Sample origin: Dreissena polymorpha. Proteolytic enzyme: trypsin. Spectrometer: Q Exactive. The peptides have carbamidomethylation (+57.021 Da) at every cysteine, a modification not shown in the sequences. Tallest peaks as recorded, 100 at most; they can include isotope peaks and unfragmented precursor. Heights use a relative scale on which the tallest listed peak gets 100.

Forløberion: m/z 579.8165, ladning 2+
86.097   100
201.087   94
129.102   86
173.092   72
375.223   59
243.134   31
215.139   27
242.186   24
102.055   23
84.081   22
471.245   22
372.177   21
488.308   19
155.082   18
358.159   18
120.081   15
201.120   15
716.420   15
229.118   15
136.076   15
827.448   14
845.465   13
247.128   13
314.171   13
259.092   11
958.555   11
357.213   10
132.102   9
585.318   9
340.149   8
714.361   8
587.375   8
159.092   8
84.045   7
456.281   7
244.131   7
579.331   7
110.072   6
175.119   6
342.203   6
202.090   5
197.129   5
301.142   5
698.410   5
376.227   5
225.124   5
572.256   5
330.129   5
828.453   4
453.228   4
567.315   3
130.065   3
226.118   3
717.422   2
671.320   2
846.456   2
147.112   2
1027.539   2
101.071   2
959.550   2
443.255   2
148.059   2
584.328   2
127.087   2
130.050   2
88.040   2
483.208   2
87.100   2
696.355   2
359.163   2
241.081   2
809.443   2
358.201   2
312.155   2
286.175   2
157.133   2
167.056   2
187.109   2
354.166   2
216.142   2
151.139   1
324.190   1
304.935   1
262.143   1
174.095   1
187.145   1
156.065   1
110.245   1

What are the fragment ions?
y1 (132.102), y2 (247.128), y3 (375.223), y4 (488.308), y5 (587.375), y6 (716.420), y7 (845.465), y8 (958.555), b2 (201.087), b3 (314.171), b5 (572.256), b6 (671.320), b9 (1027.539), y2-H2O (229.118), y3-H2O (357.213), y3-NH3 (358.201), y6-H2O (698.410), y7-H2O (827.448), a2 (173.092), a3 (286.175), int EL-CO (215.139), int EL-H2O (225.124), int EE-H2O (241.081), int IK (242.186), int EL (243.134), int KD (244.131), int EE (259.092), int EVI-H2O (324.190), int EEV-H2O (340.149), int EVI (342.203), int ELE-H2O (354.166), int EEV (358.159), int ELE (372.177), int VIKD (456.281), int LEEV (471.245), immonium E-H2O (84.045), immonium K-NH3 (84.081), immonium L/I (86.097), immonium D (88.040), immonium E (102.055), immonium L/I isotope (87.100), a2 isotope (174.095), b2 isotope (202.090), int EL-CO isotope (216.142), int EEV isotope (359.163), y3 isotope (376.227), y6 isotope (717.422), y7-H2O isotope (828.453), y8 isotope (959.550)

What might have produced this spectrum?
AELEEVIKDI
Estimated confidence: 0.99